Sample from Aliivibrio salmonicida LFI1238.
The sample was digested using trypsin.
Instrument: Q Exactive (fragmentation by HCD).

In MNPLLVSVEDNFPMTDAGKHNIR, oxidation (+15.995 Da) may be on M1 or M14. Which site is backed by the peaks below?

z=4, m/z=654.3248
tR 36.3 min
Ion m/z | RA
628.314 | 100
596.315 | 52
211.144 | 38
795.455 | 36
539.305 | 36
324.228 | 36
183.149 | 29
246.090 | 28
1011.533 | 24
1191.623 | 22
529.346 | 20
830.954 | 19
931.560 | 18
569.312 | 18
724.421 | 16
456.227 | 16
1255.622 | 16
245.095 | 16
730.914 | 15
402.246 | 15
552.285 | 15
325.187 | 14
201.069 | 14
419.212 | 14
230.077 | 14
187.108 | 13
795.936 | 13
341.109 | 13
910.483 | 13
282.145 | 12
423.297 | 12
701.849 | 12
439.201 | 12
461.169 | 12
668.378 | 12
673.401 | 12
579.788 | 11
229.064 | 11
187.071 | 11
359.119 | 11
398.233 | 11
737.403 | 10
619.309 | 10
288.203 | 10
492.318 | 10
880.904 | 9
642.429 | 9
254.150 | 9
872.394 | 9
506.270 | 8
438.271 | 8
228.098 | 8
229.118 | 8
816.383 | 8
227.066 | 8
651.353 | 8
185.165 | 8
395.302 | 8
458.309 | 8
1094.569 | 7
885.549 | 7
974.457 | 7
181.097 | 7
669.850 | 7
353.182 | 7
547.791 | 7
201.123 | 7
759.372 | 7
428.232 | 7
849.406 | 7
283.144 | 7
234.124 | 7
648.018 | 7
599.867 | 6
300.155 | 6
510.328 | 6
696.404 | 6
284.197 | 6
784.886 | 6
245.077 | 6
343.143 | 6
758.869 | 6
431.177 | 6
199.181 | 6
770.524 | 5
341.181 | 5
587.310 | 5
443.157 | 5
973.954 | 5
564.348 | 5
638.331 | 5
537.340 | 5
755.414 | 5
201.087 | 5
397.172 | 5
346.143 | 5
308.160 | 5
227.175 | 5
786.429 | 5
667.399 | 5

What is seen for b(2) at 246.090, b(5) at 569.312 and y(11)^2 at 628.314 fits M14 and does not fit M1. The position is M14, as in MNPLLVSVEDNFPM[Oxidation]TDAGKHNIR.

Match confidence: high, 99%
Marked peaks: 183.149 internal PL-CO, 187.071 internal DA, 187.108 internal VS, 199.181 internal LL-CO, 201.123 internal VE-CO, 211.144 internal PL, 227.066 internal ED-H2O, 227.175 internal LL, 229.064 b(2)-NH3, 229.118 internal VE, 230.077 internal DN, 245.077 internal ED, 245.095 internal PM[Oxidation], 246.090 b(2), 288.203 y(2), 324.228 internal PLL, 325.187 internal NPL, 341.109 internal EDN-H2O, 343.143 b(3), 346.143 internal PM[Oxidation]T, 359.119 internal EDN, 398.233 y(7)^2, 402.246 y(3), 419.212 y(11)^3, 423.297 internal PLLV, 428.232 a(4), 431.177 internal SVED, 438.271 internal NPLL, 439.201 b(4)-NH3, 456.227 b(4), 461.169 internal PM[Oxidation]TD, 506.270 y(9)^2, 510.328 internal PLLVS, 539.305 y(4), 547.791 y(10)-CH4SO^2, 552.285 b(5)-NH3, 569.312 b(5), 579.788 y(10)^2, 596.315 y(11)-CH4SO^2, 619.309 y(11)-H2O^2, 628.314 y(11)^2, 651.353 b(6)-NH3, 667.399 y(5), 668.378 b(6), 669.850 y(12)-CH4SO^2, 701.849 y(12)^2, 724.421 y(6), 737.403 b(7)-H2O, 755.414 b(7), 758.869 y(13)^2, 759.372 y(13)^2 iso1, 795.455 y(7), 816.383 y(14)^2, 872.394 y(15)-NH3^2, 880.904 y(15)^2, 910.483 y(8), 973.954 y(17)^2, 974.457 y(17)^2 iso1, 1011.533 y(9), 1094.569 y(10)-CH4SO, 1191.623 y(11)-CH4SO, 1255.622 y(11)